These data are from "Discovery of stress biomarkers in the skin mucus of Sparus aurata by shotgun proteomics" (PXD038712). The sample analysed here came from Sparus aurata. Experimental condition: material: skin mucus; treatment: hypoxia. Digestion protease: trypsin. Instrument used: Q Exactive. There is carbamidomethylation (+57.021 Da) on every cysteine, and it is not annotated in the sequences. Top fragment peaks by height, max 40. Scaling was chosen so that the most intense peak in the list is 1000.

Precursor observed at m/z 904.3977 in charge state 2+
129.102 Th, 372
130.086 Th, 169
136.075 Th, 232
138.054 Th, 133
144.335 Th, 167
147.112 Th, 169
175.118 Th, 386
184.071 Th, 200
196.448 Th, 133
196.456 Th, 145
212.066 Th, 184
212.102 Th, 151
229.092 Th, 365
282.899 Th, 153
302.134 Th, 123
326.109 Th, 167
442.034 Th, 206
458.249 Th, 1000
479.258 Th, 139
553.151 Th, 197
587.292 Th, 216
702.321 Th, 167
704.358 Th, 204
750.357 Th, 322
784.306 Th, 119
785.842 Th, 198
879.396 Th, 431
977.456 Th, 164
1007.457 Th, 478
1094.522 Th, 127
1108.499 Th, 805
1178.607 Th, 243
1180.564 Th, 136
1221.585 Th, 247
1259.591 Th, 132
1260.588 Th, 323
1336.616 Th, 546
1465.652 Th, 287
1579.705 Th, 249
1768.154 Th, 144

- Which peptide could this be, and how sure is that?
  NNNEDLTQEYEPWR
Estimated confidence: 99%
Close rivals: none

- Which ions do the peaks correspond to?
  458.249 = y3 | 1108.499 = y8 | 1336.616 = y10 | 1007.457 = y7 | 879.396 = y6 | 175.118 = y1 | 229.092 = b2 | 750.357 = y5 | 1465.652 = y11 | 1579.705 = y12 | 1221.585 = y9 | 136.075 = Y immonium | 587.292 = y4 | 212.066 = b2-NH3 | 326.109 = b3-NH3 | 784.306 = b7-NH3

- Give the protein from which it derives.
  NF-kappa-B inhibitor alpha (nfkbiaa, A0A671VM44), residues 57 to 70.

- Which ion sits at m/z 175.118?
  The peak at m/z 175.118 belongs to y1, i.e. the last residue (R), charge 1+.

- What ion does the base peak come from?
  The peak at m/z 458.249 is the ion y3, which here means the last 3 residues (PWR), charge 1+.